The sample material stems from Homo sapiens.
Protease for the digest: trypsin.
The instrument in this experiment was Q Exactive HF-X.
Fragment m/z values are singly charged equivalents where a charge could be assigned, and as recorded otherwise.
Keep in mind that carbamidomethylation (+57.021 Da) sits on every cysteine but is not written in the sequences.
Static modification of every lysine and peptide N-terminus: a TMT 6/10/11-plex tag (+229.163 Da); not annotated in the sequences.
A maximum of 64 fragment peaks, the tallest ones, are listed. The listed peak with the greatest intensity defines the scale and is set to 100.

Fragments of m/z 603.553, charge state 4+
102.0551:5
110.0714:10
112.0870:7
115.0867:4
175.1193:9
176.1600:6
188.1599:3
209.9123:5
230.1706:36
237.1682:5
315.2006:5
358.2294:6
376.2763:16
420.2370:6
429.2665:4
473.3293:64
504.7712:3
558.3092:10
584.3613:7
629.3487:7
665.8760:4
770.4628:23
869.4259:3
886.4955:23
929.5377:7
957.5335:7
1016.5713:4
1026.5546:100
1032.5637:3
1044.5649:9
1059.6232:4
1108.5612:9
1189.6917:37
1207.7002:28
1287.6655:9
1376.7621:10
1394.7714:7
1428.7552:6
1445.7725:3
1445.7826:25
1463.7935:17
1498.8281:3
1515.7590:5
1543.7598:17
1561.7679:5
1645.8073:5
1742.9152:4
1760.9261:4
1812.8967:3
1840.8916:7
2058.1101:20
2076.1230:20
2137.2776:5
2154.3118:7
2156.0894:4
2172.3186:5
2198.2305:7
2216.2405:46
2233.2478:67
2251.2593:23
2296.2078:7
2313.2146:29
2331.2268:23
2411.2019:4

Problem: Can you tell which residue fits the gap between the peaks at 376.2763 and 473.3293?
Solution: Delta = 97.0530; match: proline (P) (residue mass 97.0528).

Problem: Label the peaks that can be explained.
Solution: 102.06: imm(E); 112.09: imm(R-NH3); 230.17: intact tag; 237.17: y_2++; 358.23: b_1; 376.28: y_1; 429.27: b_2; 473.33: y_2; 558.31: b_3; 584.36: y_3-H2O; 629.35: b_4; 770.46: y_5; 886.50: b_6; 929.54: a_7; 957.53: b_7; 1026.55: b_8-H3PO4; 1189.69: y_9-H3PO4; 1287.67: y_9; 1376.76: b_11-H3PO4; 1543.76: b_12-H3PO4; 1840.89: b_15-H3PO4; 2411.20: precursor

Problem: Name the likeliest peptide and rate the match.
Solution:
1. QAEATRAS(ph)PPRS(ph)PAEPK - almost certain

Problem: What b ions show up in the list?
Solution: b1, b2, b3, b4, b6 and b7.

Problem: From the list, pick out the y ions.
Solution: y1, y2, y5 and y9.

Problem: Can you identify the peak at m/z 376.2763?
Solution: m/z 376.2763 is labelled y_1, which refers to the last residue (K), charge 1+.

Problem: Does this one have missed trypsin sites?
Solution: Total missed: 2 (after R6 and R11).